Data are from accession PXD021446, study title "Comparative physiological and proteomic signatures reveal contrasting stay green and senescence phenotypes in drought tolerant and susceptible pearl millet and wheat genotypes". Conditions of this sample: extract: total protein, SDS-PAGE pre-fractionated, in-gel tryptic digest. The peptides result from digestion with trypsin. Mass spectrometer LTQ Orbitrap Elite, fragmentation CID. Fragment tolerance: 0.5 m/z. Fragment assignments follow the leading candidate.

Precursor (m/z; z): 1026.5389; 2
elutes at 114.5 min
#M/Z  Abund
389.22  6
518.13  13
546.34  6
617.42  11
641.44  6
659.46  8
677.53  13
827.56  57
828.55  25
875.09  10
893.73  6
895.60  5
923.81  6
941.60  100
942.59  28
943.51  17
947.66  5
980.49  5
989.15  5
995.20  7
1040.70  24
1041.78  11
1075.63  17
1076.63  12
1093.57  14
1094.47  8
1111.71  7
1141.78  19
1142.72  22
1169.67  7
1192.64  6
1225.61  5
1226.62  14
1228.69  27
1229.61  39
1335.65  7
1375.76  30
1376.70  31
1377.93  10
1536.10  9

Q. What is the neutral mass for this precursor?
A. Result 2051.063 Da; calc: (m/z − 1.00728) × 2.

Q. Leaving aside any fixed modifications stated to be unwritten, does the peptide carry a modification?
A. No reportable modification.

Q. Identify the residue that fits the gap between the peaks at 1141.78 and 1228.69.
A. The interval measures 86.91 and matches serine (S), residue mass 87.03.

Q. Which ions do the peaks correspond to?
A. 389.22 = y3 +DVR | 617.42 = y5 +VE | 827.56 = y7 +PI | 941.60 = y8 +N | 1040.70 = y9 +V | 1141.78 = y10 +T | 1228.69 = y11 +S | 1375.76 = y12 +F | 677.53 = b6 | 1111.71 = b10 | 1225.61 = b11 +N | 546.34 = b5-H2O | 659.46 = b6-H2O | 893.73 = b8-H2O | 1093.57 = b10-H2O | 828.55 = y7 isotope | 942.59 = y8 isotope | 1041.78 = y9 isotope | 1094.47 = b10-H2O isotope | 1376.70 = y12 isotope

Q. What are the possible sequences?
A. {"IDFTSIFSTVNPIVEDVR": "99%"}

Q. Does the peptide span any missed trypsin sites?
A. No site was missed.

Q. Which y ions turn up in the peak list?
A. y3, y5, y7, y8, y9, y10, y11 and y12.

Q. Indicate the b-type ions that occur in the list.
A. b6, b10 and b11.